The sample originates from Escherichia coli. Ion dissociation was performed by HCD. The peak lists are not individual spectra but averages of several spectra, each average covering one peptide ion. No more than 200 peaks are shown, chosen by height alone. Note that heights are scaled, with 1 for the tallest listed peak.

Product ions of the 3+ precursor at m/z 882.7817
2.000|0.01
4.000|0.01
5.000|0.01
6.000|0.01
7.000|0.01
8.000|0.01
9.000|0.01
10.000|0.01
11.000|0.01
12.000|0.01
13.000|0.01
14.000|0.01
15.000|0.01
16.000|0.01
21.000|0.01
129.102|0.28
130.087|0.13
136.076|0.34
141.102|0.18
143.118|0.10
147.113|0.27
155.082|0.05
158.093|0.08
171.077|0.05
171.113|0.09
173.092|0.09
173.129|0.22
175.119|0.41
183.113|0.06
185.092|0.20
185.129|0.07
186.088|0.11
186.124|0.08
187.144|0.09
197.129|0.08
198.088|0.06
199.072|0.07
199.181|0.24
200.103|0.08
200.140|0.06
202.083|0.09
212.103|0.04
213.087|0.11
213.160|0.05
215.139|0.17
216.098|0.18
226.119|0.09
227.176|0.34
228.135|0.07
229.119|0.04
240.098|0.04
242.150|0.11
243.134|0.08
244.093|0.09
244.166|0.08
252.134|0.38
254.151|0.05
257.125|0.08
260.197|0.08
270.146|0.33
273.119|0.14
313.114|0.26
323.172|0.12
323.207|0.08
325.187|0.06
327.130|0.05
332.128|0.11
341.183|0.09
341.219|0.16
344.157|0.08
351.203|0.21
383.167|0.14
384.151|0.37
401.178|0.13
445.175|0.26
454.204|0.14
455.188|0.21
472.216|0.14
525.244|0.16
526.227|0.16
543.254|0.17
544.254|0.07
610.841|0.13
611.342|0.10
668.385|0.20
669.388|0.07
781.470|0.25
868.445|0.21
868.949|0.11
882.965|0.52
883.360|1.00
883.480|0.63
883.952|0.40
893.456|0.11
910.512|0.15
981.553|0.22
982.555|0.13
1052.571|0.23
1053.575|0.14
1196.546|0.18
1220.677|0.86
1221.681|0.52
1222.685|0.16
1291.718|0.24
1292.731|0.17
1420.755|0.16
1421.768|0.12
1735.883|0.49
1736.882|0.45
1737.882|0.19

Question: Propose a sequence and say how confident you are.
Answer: QSNAAAPATVPSMEAPAAAEISGHIVR
Confidence: 0.99

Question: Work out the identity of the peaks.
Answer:
y1+: 175.119
y6+: 668.385
y7+: 781.470
y8+: 910.512
y9+: 981.553
y12+: 1220.677
y12++: 610.841
y13+: 1291.718
y14+: 1420.755
y17+: 1735.883
y17++: 868.445
b2+: 216.098
b4+: 401.178
b5+: 472.216
b6+: 543.254
y1-NH3+: 158.093
b2-H2O+: 198.088
b2-NH3+: 199.072
b3-NH3+: 313.114
b4-H2O+: 383.167
b4-NH3+: 384.151
b5-H2O+: 454.204
b5-NH3+: 455.188
b6-H2O+: 525.244
b6-NH3+: 526.227
b10-H2O+: 893.456
internal-AT-H2O: 155.082
internal-AT: 173.092
internal-PS: 185.092
internal-NA: 186.088
internal-VP: 197.129
internal-SN: 202.083
internal-IV: 213.160
internal-EI-CO: 215.139
internal-EI: 243.134
internal-PAT-H2O: 252.134
internal-NAA: 257.125
internal-PAT: 270.146
internal-SNA: 273.119
internal-MEA: 332.128
internal-APAT: 341.183
internal-SNAA: 344.157
internal-PSME: 445.175
b6+ isotope: 544.254
y12++ isotope: 611.342
y6+ isotope: 669.388
y17++ isotope: 868.949
y9+ isotope: 982.555
y12+ isotope: 1221.681
y12+ 2nd isotope: 1222.685
y13+ isotope: 1292.731
y14+ isotope: 1421.768
y17+ isotope: 1736.882
y17+ 2nd isotope: 1737.882

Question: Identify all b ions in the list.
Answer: b2, b4, b5 and b6.

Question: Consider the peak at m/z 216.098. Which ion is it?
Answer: mz=216.098; ion=b2+; description=the first 2 residues (QS), charge 1+

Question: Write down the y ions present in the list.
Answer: y1, y6, y7, y8, y9, y12, y13, y14 and y17.